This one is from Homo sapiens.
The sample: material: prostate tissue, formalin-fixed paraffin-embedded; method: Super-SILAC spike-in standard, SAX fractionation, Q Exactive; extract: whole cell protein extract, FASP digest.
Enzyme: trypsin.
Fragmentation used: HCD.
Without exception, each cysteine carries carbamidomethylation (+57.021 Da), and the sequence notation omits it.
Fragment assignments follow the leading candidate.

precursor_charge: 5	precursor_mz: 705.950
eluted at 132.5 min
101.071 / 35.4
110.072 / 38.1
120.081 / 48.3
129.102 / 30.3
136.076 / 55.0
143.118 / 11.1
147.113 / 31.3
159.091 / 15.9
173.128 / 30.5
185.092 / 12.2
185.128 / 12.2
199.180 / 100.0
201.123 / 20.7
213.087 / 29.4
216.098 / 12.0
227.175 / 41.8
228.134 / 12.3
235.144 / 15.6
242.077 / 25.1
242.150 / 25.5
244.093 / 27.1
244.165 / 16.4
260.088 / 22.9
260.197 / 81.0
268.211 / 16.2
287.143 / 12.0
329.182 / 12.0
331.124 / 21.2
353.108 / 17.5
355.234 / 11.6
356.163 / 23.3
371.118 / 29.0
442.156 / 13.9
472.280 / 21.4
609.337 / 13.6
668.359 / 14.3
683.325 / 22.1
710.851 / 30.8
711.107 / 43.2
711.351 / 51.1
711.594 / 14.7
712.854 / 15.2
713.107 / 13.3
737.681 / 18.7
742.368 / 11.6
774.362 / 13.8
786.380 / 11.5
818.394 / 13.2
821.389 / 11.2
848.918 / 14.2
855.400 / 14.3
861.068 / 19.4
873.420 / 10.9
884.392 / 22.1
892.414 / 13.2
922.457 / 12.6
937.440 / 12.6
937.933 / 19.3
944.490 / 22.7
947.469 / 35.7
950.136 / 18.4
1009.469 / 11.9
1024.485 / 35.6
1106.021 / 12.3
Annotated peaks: y1 (147.113); y2 (260.197); y4 (472.280); y5 (609.337); y7 (884.392); y20+++ (786.380); y25+++ (947.469); b2 (227.175); b3 (355.234); y1-H2O (129.102); a2 (199.180); int. SGA (216.098); int. DSG-H2O (242.077); int. DSG (260.088); int. TLN (329.182); int. QDS (331.124); imm(Q) (101.071); imm(H) (110.072); imm(F) (120.081)
Possible identities:
1. LLQDSGAPDGTLNIIHGQHEAVNFICDHPDIK via the M+1 peak, tentative, 50%
2. LLQDSGAPDGTLNIIHGQHEAVN[+0.9840]FICDHPDIK, doubtful, 25%
3. LLQDSGAPDGTLNIIHGQ[+0.9840]HEAVNFICDHPDIK, doubtful, 10%
4. something unlisted, doubtful, 15%
Organism: Homo sapiens